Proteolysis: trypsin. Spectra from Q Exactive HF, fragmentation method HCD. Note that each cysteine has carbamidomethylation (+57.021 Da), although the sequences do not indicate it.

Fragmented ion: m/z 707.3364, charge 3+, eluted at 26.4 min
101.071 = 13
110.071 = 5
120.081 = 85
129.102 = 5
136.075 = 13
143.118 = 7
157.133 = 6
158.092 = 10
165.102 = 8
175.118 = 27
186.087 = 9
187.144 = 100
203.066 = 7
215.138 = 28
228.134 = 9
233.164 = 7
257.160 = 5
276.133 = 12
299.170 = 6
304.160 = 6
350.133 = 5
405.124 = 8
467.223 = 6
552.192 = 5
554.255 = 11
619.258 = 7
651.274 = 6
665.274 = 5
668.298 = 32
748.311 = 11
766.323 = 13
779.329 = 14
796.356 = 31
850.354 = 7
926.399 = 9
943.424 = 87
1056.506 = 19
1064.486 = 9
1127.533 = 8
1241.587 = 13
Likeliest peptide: TLSDSDFINAIFQNSYER
Confidence: 0.99
Other candidates: none
Modified residues: none
Elemental formula: C93H138N24O33
Calculated mass: 2118.9858 Da
Precursor error: +0.7 ppm
Backbone bonds with an ion: 12 of 17
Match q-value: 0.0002
Neutral mass: 2118.987 Da
Peak identities:
101.071 = 13 = imm(Q)
110.071 = 5 = ?
120.081 = 85 = imm(F)
129.102 = 5 = ?
136.075 = 13 = imm(Y)
143.118 = 7 = ?
157.133 = 6 = ?
158.092 = 10 = y1-NH3
165.102 = 8 = ?
175.118 = 27 = y1
186.087 = 9 = internal-NA
187.144 = 100 = a2
203.066 = 7 = internal-SD
215.138 = 28 = b2
228.134 = 9 = internal-IN
233.164 = 7 = ?
257.160 = 5 = ?
276.133 = 12 = internal-FQ
299.170 = 6 = internal-INA
304.160 = 6 = y2
350.133 = 5 = internal-SDF
405.124 = 8 = internal-SDSD
467.223 = 6 = y3
552.192 = 5 = ?
554.255 = 11 = y4
619.258 = 7 = b6
651.274 = 6 = y5-NH3
665.274 = 5 = ?
668.298 = 32 = y5
748.311 = 11 = b7-H2O
766.323 = 13 = b7
779.329 = 14 = y6-NH3
796.356 = 31 = y6
850.354 = 7 = ?
926.399 = 9 = y7-NH3
943.424 = 87 = y7
1056.506 = 19 = y8
1064.486 = 9 = b10
1127.533 = 8 = ?
1241.587 = 13 = y10